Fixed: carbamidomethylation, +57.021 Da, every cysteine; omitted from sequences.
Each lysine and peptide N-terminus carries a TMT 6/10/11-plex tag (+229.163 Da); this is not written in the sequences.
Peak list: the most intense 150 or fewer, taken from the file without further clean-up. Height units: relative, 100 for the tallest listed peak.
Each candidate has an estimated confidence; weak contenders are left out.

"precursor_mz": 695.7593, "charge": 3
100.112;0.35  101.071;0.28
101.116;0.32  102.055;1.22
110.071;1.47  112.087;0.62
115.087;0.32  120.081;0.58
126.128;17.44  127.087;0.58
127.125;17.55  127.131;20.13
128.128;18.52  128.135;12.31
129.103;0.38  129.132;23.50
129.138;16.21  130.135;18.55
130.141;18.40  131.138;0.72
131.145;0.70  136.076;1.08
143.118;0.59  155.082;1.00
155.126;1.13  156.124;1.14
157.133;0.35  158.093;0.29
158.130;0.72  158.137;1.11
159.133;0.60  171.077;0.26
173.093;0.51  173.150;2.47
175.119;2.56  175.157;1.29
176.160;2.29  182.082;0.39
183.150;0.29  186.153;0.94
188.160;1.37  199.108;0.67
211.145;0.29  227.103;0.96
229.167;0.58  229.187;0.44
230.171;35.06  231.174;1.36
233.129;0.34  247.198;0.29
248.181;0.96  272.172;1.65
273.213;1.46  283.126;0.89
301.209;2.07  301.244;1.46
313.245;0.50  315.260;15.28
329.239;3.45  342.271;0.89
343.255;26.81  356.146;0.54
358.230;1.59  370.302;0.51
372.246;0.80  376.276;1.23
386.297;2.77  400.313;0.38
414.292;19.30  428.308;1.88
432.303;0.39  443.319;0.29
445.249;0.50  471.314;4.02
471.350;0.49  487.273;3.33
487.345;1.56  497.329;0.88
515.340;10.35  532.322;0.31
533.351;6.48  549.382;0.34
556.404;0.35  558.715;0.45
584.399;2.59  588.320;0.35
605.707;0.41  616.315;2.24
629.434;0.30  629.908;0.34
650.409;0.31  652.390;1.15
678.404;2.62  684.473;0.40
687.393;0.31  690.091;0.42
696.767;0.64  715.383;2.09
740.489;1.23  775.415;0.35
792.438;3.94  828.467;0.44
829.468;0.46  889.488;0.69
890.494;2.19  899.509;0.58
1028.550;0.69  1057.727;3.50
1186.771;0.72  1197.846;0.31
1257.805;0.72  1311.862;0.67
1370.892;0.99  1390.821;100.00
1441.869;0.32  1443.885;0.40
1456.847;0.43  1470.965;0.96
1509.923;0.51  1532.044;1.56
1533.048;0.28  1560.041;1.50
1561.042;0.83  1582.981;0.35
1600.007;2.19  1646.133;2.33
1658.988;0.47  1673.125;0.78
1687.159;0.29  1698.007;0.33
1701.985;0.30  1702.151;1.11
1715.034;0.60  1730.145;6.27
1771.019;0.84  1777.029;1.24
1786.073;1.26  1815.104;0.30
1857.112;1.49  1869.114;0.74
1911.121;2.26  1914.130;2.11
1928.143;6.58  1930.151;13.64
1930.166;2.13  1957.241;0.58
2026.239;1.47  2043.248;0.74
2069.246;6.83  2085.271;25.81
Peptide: AADEVLAEAKKPR, good
Formula: C84[13C]12H164N21[15N]3O26; Calculated mass: 2084.2562 Da; Mass error: -0.1 ppm; Intensity explained: 45%; Bonds covered: 11 of 12; Source protein: Parafibromin (CDC73, Q6P1J9); Protein positions: 127-139; Taxon: Homo sapiens; Precursor neutral mass: 2084.256 Da; Stretches of unproven order: A9-K10
Assigned peaks:
| m/z | ion |
|---|---|
| 102.055 | imm. E |
| 112.087 | imm. R-NH3 |
| 126.128 | tag reporter |
| 127.125 | tag reporter |
| 127.131 | tag reporter |
| 128.128 | tag reporter |
| 128.135 | tag reporter |
| 129.132 | tag reporter |
| 129.138 | tag reporter |
| 130.135 | tag reporter |
| 130.141 | tag reporter |
| 131.138 | tag reporter |
| 131.145 | tag reporter |
| 158.093 | y(1)-NH3 |
| 175.119 | y(1) |
| 230.171 | whole tag |
| 231.174 | whole tag M+1 |
| 272.172 | y(2) |
| 273.213 | a(1) |
| 301.209 | b(1) |
| 372.246 | b(2) |
| 487.273 | b(3) |
| 588.320 | a(4) |
| 616.315 | b(4) |
| 629.434 | y(3) |
| 687.393 | a(5) |
| 690.091 | precursor-NH3+++ |
| 715.383 | b(5) |
| 828.467 | b(6) |
| 829.468 | b(6) M+1 |
| 899.509 | b(7) |
| 1028.550 | b(8) |
| 1057.727 | y(5) |
| 1186.771 | y(6) |
| 1257.805 | y(7) |
| 1370.892 | y(8) |
| 1456.847 | b(10) |
| 2085.271 | precursor |

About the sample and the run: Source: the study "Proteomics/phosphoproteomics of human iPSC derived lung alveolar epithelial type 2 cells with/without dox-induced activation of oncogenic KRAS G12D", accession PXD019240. Sample from Homo sapiens. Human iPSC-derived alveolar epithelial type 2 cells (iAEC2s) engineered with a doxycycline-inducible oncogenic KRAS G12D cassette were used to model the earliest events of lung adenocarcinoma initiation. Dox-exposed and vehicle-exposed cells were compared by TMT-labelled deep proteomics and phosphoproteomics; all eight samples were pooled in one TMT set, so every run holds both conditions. The sample: strain: iPSC line with NKX2-1 GFP and SFTPC tdTomato reporters; material: iPSC-derived alveolar epithelial type 2 cells; genotype: doxycycline-inducible KRAS G12D in AAVS1; extract: whole proteome; tmt mix: doxycycline vs vehicle. Proteolysis was carried out with trypsin. The mass spectrometer was Q Exactive HF-X. Where isotope peaks gave a fragment's charge, it was converted to its singly charged m/z.